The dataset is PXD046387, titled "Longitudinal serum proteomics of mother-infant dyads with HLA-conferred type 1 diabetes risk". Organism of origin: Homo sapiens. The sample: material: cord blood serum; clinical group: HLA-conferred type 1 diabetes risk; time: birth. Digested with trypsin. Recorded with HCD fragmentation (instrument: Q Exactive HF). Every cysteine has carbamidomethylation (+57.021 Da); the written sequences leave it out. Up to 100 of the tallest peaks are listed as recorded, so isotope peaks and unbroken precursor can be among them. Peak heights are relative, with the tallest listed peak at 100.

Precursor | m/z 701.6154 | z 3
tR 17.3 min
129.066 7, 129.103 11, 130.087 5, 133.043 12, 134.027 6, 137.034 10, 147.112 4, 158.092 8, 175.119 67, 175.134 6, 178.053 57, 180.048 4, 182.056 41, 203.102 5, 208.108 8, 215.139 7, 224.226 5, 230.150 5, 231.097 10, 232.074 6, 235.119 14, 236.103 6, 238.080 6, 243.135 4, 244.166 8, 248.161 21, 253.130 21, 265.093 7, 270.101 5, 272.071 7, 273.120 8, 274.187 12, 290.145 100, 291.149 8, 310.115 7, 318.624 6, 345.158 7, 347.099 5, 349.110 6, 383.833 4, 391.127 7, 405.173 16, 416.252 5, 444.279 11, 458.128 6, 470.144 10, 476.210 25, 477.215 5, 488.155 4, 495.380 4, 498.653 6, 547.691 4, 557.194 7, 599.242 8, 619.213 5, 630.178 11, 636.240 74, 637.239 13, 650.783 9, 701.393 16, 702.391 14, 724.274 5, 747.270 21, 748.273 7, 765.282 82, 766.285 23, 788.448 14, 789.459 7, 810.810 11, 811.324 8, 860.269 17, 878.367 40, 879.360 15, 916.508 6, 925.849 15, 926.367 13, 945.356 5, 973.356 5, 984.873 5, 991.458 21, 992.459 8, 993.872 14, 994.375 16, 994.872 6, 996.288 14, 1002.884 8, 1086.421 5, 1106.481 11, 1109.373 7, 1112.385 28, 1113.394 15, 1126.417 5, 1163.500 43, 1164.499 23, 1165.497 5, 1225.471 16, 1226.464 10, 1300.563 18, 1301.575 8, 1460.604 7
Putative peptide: VH(+15.99)TECCHGDLLECADDR
Reliability: likely
Alternative assignments: none
Precursor neutral mass: 2101.824 Da
Peak identities: 133.043 imm(C(cam)), 158.092 y1-NH3, 175.119 y1, 203.102 internal TE-CO, 215.139 internal LE-CO, 231.097 internal TE, 232.074 internal CA, 235.119 b2-H2O, 243.135 internal LE, 253.130 b2, 273.120 y2-NH3, 290.145 y2, 291.149 y2 isotope, 310.115 internal HGD, 318.624 y5²⁺, 347.099 internal CAD, 391.127 internal TEC, 405.173 y3, 458.128 internal CCH, 470.144 internal CHGD, 476.210 y4, 477.215 y4 isotope, 547.691 b9-H2O²⁺, 619.213 y5-NH3, 636.240 y5, 637.239 y5 isotope, 650.783 y11²⁺, 747.270 y6-H2O, 748.273 y6-H2O isotope, 765.282 y6, 766.285 y6 isotope, 810.810 y13²⁺, 878.367 y7, 925.849 y15²⁺, 991.458 y8, 992.459 y8 isotope, 993.872 y16-NH3²⁺, 994.375 y16-NH3²⁺ isotope, 994.872 y16-NH3²⁺ 2nd isotope, 1106.481 y9, 1112.385 b9, 1113.394 b9 isotope, 1163.500 y10, 1164.499 y10 isotope, 1165.497 y10 2nd isotope, 1225.471 b10, 1226.464 b10 isotope, 1300.563 y11, 1301.575 y11 isotope